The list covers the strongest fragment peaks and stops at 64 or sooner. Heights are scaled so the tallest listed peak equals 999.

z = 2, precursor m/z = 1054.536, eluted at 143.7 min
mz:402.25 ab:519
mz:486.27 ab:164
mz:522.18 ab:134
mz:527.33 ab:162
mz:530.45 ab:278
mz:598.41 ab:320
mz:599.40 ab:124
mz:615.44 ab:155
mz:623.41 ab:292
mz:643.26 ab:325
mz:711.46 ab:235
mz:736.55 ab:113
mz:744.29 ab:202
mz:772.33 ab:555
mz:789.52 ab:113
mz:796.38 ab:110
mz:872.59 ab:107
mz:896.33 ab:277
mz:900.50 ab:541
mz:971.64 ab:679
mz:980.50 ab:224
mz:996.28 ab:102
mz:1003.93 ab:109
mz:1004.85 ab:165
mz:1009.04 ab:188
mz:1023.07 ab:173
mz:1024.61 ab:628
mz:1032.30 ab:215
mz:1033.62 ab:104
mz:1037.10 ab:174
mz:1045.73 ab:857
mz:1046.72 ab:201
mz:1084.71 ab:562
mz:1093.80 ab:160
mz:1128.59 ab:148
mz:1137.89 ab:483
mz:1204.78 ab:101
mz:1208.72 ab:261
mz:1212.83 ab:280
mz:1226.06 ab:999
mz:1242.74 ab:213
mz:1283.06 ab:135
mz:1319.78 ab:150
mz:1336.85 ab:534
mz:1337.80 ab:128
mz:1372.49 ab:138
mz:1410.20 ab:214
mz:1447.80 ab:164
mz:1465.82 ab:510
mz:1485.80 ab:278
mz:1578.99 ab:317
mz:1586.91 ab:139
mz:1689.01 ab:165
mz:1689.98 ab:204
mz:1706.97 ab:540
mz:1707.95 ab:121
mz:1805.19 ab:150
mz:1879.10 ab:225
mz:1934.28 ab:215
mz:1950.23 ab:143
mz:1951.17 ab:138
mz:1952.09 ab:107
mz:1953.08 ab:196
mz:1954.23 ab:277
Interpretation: [TMT6plex]-GDQLEQALQC[Carbamidomethyl]LTFAER
How sure: high, 99%
Formula: C87[13C]4H147N24[15N]O30S | Matched intensity: 63% | Cleavages seen: 13 of 15 | Species: Paratrimastix pyriformis | Residues whose order the peaks leave open: G1-D2, F13-A14
Explained peaks:
mz:402.25 ab:519 label:b2
mz:486.27 ab:164 label:?
mz:522.18 ab:134 label:y4
mz:527.33 ab:162 label:?
mz:530.45 ab:278 label:b3
mz:598.41 ab:320 label:?
mz:599.40 ab:124 label:?
mz:615.44 ab:155 label:a4
mz:623.41 ab:292 label:y5
mz:643.26 ab:325 label:b4
mz:711.46 ab:235 label:?
mz:736.55 ab:113 label:y6
mz:744.29 ab:202 label:?
mz:772.33 ab:555 label:b5
mz:789.52 ab:113 label:?
mz:796.38 ab:110 label:?
mz:872.59 ab:107 label:a6
mz:896.33 ab:277 label:y7
mz:900.50 ab:541 label:b6
mz:971.64 ab:679 label:b7
mz:980.50 ab:224 label:?
mz:996.28 ab:102 label:?
mz:1003.93 ab:109 label:?
mz:1004.85 ab:165 label:?
mz:1009.04 ab:188 label:?
mz:1023.07 ab:173 label:?
mz:1024.61 ab:628 label:y8
mz:1032.30 ab:215 label:?
mz:1033.62 ab:104 label:?
mz:1037.10 ab:174 label:?
mz:1045.73 ab:857 label:parent-H2O++
mz:1046.72 ab:201 label:?
mz:1084.71 ab:562 label:b8
mz:1093.80 ab:160 label:?
mz:1128.59 ab:148 label:?
mz:1137.89 ab:483 label:y9
mz:1204.78 ab:101 label:?
mz:1208.72 ab:261 label:y10
mz:1212.83 ab:280 label:b9
mz:1226.06 ab:999 label:?
mz:1242.74 ab:213 label:?
mz:1283.06 ab:135 label:?
mz:1319.78 ab:150 label:y11-NH3
mz:1336.85 ab:534 label:y11
mz:1337.80 ab:128 label:y11 isotope
mz:1372.49 ab:138 label:?
mz:1410.20 ab:214 label:?
mz:1447.80 ab:164 label:y12-H2O
mz:1465.82 ab:510 label:y12
mz:1485.80 ab:278 label:b11
mz:1578.99 ab:317 label:y13
mz:1586.91 ab:139 label:b12
mz:1689.01 ab:165 label:y14-H2O
mz:1689.98 ab:204 label:y14-NH3
mz:1706.97 ab:540 label:y14
mz:1707.95 ab:121 label:y14 isotope
mz:1805.19 ab:150 label:b14
mz:1879.10 ab:225 label:?
mz:1934.28 ab:215 label:b15
mz:1950.23 ab:143 label:?
mz:1951.17 ab:138 label:?
mz:1952.09 ab:107 label:?
mz:1953.08 ab:196 label:?
mz:1954.23 ab:277 label:?

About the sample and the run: Sample source (organism): Paratrimastix pyriformis. Sample details: material: cells; tmt channels: differential centrifugation subcellular fractions (LOPIT). Digestion protease: trypsin. For these measurements the instrument was Orbitrap Fusion and fragmentation was done by CID. Fragment masses are of low resolution, good to about 0.5 m/z.